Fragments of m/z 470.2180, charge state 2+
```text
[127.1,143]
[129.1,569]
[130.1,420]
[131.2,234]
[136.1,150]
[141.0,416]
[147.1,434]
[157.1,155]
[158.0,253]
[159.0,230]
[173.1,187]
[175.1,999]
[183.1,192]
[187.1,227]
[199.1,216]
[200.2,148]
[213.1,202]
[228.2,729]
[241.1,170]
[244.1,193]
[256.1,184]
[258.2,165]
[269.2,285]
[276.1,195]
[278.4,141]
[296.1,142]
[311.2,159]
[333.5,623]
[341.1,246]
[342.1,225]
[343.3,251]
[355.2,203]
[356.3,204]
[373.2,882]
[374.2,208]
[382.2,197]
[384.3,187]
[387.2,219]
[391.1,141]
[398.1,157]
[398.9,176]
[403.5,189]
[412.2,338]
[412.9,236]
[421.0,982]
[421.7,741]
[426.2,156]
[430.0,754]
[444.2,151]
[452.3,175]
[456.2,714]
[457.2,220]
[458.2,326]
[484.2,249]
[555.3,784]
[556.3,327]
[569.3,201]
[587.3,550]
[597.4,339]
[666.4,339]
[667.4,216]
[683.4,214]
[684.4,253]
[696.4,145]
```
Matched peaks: 175.1 = y1 +R; 276.1 = y2 +T; 373.2 = y3 +P; 157.1 = y1-H2O; 158.0 = y1-NH3; 258.2 = y2-H2O; 355.2 = y3-H2O; 456.2 = y4-H3PO4; 555.3 = y5-H3PO4; 683.4 = y6-H3PO4; 141.0 = b2-H2O; 269.2 = b3-H2O; 421.0 = precursor-H3PO4²⁺; 374.2 = y3 13C; 457.2 = y4-H3PO4 13C; 556.3 = y5-H3PO4 13C
Best hit: GTQVT(ph)PTR, probability 0.95
Modified residues: phosphorylation on T5 | Chemical formula: C35H63N12O16P | Matched intensity: 35% | Bonds covered: 3 of 7 | Protein match: XK-related protein 6 (Xkr6, E9Q6C8) | Measured neutral mass: 938.421 Da | Stretches of unproven order: G1-T5

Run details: Sample: Mus musculus. Instrument of acquisition: Orbitrap Fusion Lumos. Fragment tolerance: 0.5 m/z.